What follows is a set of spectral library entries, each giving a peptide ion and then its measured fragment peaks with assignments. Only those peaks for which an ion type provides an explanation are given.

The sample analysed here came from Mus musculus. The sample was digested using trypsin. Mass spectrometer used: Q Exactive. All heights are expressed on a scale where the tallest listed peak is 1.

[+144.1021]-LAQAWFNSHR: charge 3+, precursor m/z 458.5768
101.07:0.021(Q immonium) 110.07:0.155(H immonium) 120.08:0.498(F immonium) 145.11:0.105(intact tag) 158.09:0.064(y1-NH3) 159.09:1.000(W immonium) 175.12:0.327(y1) 225.10:0.073(internal-SH)
230.13:0.019(internal-AW-CO) 230.20:0.045(a1) 258.12:0.018(internal-AW) 258.19:0.134(b1) 295.15:0.072(y2-NH3) 301.24:0.019(a2) 312.18:0.077(y2) 321.13:0.018(internal-NSH-H2O)
329.23:0.156(b2) 339.14:0.022(internal-NSH) 382.18:0.041(y3-NH3) 399.21:0.160(y3) 429.29:0.147(a3) 486.21:0.018(internal-FNSH) 495.24:0.024(y4-H2O) 496.23:0.128(y4-NH3)
500.33:0.074(a4) 511.30:0.036(b4-NH3) 513.25:0.399(y4) 528.33:0.460(b4) 642.31:0.020(y5-H2O) 643.29:0.099(y5-NH3) 660.32:0.400(y5) 686.41:0.036(a5)
714.41:0.018(b5) 846.40:0.055(y6)
Assignment confidence: 99%